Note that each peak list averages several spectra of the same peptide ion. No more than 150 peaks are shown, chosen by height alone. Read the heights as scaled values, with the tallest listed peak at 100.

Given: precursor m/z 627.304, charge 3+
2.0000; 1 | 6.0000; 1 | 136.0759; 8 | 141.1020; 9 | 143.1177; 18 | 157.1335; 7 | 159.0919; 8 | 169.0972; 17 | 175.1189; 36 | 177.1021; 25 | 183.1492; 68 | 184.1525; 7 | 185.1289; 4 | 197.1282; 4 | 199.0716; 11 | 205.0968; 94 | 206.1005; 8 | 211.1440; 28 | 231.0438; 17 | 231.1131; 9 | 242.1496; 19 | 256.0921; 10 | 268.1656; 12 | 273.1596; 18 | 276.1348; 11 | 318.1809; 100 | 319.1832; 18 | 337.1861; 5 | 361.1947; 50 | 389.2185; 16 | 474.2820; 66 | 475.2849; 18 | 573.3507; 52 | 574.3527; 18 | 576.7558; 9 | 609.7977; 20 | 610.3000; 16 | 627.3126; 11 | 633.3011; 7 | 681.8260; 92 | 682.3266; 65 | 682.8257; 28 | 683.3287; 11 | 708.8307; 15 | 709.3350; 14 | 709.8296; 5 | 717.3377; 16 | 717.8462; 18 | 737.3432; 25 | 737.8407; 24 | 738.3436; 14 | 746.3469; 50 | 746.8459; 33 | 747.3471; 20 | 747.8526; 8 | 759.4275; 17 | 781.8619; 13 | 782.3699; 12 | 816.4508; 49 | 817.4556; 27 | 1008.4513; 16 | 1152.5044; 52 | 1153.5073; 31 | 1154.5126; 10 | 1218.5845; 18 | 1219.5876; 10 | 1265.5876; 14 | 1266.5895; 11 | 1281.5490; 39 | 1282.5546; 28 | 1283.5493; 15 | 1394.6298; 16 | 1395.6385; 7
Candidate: FGLAPLGC[Glutathione]GWVIWR [confident]
Elemental formula: C87H126N22O21S2
Backbone bonds with an ion: 11 of 13
Stretches of unproven order: F1-G2, G7-C8
Peaks accounted for:
* 175.1189 = y1
* 361.1947 = y2
* 474.2820 = y3
* 573.3507 = y4
* 759.4275 = y5
* 816.4508 = y6
* 1281.5490 = y8
* 1394.6298 = y9
* 746.3469 = y10++
* 781.8619 = y11++
* 205.0968 = b2
* 318.1809 = b3
* 389.2185 = b4
* 177.1021 = a2
* 627.3126 = parent+++
* 141.1020 = internal AP-CO
* 157.1335 = internal LA-CO
* 169.0972 = internal AP
* 183.1492 = internal PL-CO
* 185.1289 = internal LA
* 211.1440 = internal PL
* 242.1496 = internal GLA
* 268.1656 = internal PLG
* 159.0919 = immonium W
* 184.1525 = internal PL-CO iso1
* 206.1005 = b2 iso1
* 319.1832 = b3 iso1
* 475.2849 = y3 iso1
* 574.3527 = y4 iso1
* 746.8459 = y10++ iso1
* 747.3471 = y10++ iso2
* 747.8526 = y10++ iso3
* 782.3699 = y11++ iso1
* 817.4556 = y6 iso1
* 1282.5546 = y8 iso1
* 1283.5493 = y8 iso2
* 1395.6385 = y9 iso1

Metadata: Biological source: Escherichia coli. The method of fragmentation was HCD.